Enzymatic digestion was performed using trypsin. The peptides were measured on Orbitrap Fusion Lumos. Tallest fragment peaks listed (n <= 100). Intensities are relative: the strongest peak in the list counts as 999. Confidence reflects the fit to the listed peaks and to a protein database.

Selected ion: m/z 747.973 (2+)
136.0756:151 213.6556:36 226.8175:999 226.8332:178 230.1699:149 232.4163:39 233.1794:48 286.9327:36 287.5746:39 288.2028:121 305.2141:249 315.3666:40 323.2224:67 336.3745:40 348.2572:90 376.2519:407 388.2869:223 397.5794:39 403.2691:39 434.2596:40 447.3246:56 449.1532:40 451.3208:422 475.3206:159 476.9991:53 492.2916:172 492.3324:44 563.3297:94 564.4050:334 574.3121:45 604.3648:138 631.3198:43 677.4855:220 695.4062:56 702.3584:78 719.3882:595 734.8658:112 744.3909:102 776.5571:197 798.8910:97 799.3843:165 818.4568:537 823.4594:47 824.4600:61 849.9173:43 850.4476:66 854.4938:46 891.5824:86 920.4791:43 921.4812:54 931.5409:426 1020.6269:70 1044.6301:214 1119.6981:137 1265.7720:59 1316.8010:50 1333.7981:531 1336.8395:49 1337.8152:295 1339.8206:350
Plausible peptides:
* (+304.21)-AVQ(+0.98)DVILK(+304.21)	99%
Chemical formula: C56[13C]14H121N11[15N]4O19
Bond coverage: 7 of 7
Order taken from the database: none
Identified fragments:
whole tag: 305.2141
a1: 348.2572
b1: 376.2519
a2: 447.3246
y1: 451.3208
b2: 475.3206
y2: 564.4050
b3: 604.3648
y3: 677.4855
b4-17: 702.3584
b4: 719.3882
y4: 776.5571
b5: 818.4568
y5: 891.5824
b6: 931.5409
y6: 1020.6269
b7: 1044.6301
y7: 1119.6981